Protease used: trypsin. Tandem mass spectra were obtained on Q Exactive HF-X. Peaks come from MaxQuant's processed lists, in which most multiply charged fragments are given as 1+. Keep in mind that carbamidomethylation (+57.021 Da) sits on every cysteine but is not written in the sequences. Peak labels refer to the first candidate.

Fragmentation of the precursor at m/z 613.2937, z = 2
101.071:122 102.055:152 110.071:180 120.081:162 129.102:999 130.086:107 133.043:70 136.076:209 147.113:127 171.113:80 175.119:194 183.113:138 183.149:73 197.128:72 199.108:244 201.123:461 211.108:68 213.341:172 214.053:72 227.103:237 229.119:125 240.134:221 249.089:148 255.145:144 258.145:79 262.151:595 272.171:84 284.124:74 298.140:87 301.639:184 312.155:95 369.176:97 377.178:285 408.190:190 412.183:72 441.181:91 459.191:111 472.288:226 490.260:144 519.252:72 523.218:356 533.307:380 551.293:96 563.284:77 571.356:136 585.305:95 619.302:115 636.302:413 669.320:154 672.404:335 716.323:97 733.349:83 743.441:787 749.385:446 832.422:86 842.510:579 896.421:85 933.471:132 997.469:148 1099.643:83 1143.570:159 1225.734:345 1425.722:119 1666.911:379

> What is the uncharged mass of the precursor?
The neutral mass is 1224.573 Da, from (m/z − 1.00728) × 2.

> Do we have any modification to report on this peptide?
Yes, modified as follows: oxidation on M4.

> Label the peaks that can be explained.
| m/z | ion |
|---|---|
| 147.11 | y1 |
| 408.19 | y3 |
| 523.22 | y4 |
| 636.30 | y5 |
| 749.39 | y6 |
| 896.42 | y7 |
| 997.47 | y8 |
| 229.12 | b2 |
| 129.10 | y1-H2O |
| 130.09 | y1-NH3 |
| 832.42 | y7-CH4SO |
| 933.47 | y8-CH4SO |
| 211.11 | b2-H2O |
| 312.16 | b3-H2O |
| 459.19 | b4-H2O |
| 102.06 | a1 |
| 201.12 | a2 |
| 133.04 | Imm-C(cam) |

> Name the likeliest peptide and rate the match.
1. EVTM[Oxidation]ILDCTK - 99%